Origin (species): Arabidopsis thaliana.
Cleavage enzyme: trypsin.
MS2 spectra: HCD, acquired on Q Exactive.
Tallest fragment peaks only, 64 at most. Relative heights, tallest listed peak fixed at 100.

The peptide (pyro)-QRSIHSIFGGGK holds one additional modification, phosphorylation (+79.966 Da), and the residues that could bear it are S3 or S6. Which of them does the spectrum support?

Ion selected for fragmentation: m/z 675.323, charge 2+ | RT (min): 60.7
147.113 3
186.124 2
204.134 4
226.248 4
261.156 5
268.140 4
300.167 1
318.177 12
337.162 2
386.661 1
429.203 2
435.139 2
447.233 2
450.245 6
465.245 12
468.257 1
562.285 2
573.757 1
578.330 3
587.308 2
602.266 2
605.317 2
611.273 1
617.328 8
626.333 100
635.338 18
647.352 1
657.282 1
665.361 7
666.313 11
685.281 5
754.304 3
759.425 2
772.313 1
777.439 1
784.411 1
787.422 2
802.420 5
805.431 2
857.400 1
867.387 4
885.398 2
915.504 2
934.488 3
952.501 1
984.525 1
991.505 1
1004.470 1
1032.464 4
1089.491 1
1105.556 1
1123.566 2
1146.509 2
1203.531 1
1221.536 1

The residue carrying it is S3: (pyro)-QRS(ph)IHSIFGGGK. There is a fit between y7+ at 665.361, b5+ at 685.281 and y8+ at 802.420 and S3, and none between y7+ at 665.361, b5+ at 685.281 and y8+ at 802.420 and S6.

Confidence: 0.99
Assigned peaks: y1+ 147.113, y2+ 204.134, y3+ 261.156, y4+ 318.177, y5+ 465.245, y6+ 578.330, y7+ 665.361, y8+ 802.420, y9+ 915.504, b2+ 268.140, b3+ 435.139, b5+ 685.281, b6+ 772.313, b6++ 386.661, b7+ 885.398, b8+ 1032.464, b9+ 1089.491, b10+ 1146.509, b10++ 573.757, b11+ 1203.531, b11++ 602.266, y2-H2O+ 186.124, y4-H2O+ 300.167, y7-H2O+ 647.352, y8-H2O+ 784.411, y10-H3PO4+ 984.525, b3-H3PO4+ 337.162, b4-H3PO4+ 450.245, b5-H3PO4+ 587.308, b6-H2O+ 754.304, b7-H3PO4+ 787.422, b7-H2O+ 867.387, b8-H3PO4+ 934.488, b9-H3PO4+ 991.505, b11-H3PO4+ 1105.556, a5+ 657.282, a7+ 857.400, a8+ 1004.470, prec-H3PO4++ 626.333, prec-H2O++ 666.313